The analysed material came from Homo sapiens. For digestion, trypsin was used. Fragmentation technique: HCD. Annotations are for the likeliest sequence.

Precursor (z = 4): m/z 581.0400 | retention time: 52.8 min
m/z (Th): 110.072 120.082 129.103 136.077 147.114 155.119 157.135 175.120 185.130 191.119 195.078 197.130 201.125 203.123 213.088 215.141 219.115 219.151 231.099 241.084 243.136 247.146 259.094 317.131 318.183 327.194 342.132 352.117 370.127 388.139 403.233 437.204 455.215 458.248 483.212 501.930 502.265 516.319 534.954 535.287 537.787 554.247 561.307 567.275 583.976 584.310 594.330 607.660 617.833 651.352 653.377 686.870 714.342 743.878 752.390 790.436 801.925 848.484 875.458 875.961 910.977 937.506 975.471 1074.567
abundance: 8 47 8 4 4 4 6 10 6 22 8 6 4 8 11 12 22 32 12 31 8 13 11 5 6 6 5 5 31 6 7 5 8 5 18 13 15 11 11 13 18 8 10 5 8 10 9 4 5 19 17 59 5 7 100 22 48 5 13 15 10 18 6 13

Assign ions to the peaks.
175.12 -> y1, 403.23 -> y3, 516.32 -> y4, 653.38 -> y5, 327.19 -> y5++, 790.44 -> y6, 937.51 -> y7, 1074.57 -> y8, 537.79 -> y8++, 594.33 -> y9++, 651.35 -> y10++, 686.87 -> y11++, 458.25 -> y11+++, 752.39 -> y12++, 501.93 -> y12+++, 801.93 -> y13++, 534.95 -> y13+++, 875.46 -> y14++, 583.98 -> y14+++, 910.98 -> y15++, 607.66 -> y15+++, 259.09 -> b2, 388.14 -> b3, 318.18 -> y5-H2O++, 743.88 -> y12-NH3++, 241.08 -> b2-H2O, 370.13 -> b3-H2O, 483.21 -> b4-H2O, 554.25 -> b5-H2O, 231.10 -> a2, 157.14 -> LA-CO internal, 185.13 -> LA internal, 191.12 -> AF-CO internal, 215.14 -> EL-CO internal, 219.12 -> AF internal, 219.15 -> FV-CO internal, 243.14 -> EL internal, 247.15 -> FV internal, 317.13 -> MAN internal, 110.07 -> immonium H, 120.08 -> immonium F, 502.27 -> y12+++ isotope, 535.29 -> y13+++ isotope, 584.31 -> y14+++ isotope, 875.96 -> y14++ isotope

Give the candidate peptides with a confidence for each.
EEELAFVMANLHFHHLVER
Assignment confidence: fairly high
Next best: none in contention

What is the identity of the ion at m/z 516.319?
Identity of m/z 516.319: y4 - the last 4 residues (LVER), charge 1+.